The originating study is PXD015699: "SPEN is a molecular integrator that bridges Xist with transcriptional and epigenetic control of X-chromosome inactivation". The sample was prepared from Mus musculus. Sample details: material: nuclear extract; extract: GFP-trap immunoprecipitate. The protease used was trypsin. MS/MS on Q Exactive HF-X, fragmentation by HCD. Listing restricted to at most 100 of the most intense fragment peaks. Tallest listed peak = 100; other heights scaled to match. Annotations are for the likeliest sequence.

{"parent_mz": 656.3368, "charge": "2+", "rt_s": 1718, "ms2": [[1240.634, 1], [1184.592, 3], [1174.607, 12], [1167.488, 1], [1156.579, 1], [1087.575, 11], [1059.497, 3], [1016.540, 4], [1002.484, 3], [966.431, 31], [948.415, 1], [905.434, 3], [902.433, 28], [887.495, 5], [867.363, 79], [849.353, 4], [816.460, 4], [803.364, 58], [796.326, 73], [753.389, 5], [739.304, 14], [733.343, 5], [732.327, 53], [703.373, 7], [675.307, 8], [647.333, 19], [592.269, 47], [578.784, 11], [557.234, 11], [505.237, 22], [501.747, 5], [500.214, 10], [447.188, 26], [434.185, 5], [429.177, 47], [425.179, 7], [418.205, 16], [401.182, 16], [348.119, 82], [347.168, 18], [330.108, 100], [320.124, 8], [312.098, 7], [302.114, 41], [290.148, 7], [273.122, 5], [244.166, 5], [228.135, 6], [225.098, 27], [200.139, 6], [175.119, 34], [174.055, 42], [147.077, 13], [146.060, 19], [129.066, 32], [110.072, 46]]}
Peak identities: y1 +R = 175.12, y6 = 703.37, y7 +I = 816.46, y8 +A = 887.50, y9 +E = 1016.54, y10 +A = 1087.58, y11 +S = 1174.61, b2 +HS = 225.10, b4 +AE = 425.18, precursor-H2O 2+ = 647.33, immonium H = 110.07
Best match: HSAEAIALEQSR
Assignment confidence: 0.99
Competing matches: none close
Modified residues: none; Calculated monoisotopic mass: 1310.6579 Da; Precursor mass error: +0.9 ppm; Matched intensity: 15%; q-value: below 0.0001; Order not fixed by the main ion series: A7-S11